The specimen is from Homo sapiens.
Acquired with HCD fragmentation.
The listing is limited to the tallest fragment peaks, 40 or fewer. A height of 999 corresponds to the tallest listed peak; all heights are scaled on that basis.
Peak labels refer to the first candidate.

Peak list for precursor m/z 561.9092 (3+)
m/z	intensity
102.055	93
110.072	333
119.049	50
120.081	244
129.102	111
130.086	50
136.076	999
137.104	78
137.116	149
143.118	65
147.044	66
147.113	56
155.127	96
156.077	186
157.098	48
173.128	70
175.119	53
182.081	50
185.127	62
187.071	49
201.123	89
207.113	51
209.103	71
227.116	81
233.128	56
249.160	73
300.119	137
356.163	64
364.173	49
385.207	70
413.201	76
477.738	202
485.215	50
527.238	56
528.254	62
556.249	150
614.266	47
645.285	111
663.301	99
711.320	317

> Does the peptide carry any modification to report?
Yep: oxidation on M8.

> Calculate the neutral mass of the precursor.
The expression (m/z − 1.00728) × 3 evaluates to 1682.706 Da.

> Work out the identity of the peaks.
imm(H) = 110.072 | imm(Y) = 136.076 | y(1) = 156.077 | internal-IS-CO = 173.128 | internal-IS = 201.123 | y(2)-H2O = 209.103 | y(2) = 227.116 | a(2) = 233.128 | internal-PSD = 300.119 | y(6)^2+ = 356.163 | y(3) = 364.173 | internal-PSDI = 413.201 | internal-PSYH = 485.215 | y(4) = 527.238 | internal-PSYHA = 556.249 | y(5) = 614.266 | b(6)-H2O = 645.285 | b(6) = 663.301 | y(6) = 711.320

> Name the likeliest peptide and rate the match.
YPSDISYM[+15.9949]PSYHAH (prob. 99%)

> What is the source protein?
Friend leukemia integration 1 transcription factor (FLI1, Q01543), residues 381 to 394.

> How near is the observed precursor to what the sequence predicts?
Theory gives m/z 561.9084; the error is then +1.3 ppm.

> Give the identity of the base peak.
The ion imm(Y) gives the peak at m/z 136.076; it corresponds to the immonium ion of tyrosine.

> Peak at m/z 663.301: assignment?
The ion b(6) gives the peak at m/z 663.301; it corresponds to the first 6 residues (YPSDIS), charge 1+.